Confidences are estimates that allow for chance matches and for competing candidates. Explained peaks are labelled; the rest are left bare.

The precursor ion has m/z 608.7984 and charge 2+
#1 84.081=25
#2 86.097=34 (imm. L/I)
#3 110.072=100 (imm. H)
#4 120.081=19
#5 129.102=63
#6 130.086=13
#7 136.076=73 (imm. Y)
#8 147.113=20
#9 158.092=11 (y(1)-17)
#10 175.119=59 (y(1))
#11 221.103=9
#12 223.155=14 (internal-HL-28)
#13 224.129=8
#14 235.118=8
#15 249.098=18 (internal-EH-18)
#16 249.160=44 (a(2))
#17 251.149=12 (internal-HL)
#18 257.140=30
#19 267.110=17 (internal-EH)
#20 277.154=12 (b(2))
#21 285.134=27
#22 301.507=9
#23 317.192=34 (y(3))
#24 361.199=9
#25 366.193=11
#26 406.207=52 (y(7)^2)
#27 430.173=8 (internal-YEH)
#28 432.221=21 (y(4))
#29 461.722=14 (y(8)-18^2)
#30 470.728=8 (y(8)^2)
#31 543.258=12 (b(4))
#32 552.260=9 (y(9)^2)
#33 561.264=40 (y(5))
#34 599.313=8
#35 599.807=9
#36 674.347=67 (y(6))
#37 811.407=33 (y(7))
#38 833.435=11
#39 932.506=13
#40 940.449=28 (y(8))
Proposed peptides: {"LYEHLEDAAR": "90%"}
PTMs: none; Molecular formula: C53H81N15O18; Precursor error: -5.1 ppm; Explained intensity: 71%; Bonds covered: 8 of 9; Observed mass: 1215.582 Da; Order not shown by the fragments: none

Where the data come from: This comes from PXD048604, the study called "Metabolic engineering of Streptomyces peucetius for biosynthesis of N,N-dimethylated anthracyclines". The sample was sourced from Streptomyces peucetius subsp. caesius. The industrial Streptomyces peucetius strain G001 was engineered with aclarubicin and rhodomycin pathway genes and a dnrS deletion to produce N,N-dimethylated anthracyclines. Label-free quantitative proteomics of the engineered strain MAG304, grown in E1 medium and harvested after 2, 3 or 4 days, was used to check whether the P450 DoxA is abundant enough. Digest: trypsin. Fragment spectra were generated by HCD and measured on Q Exactive HF.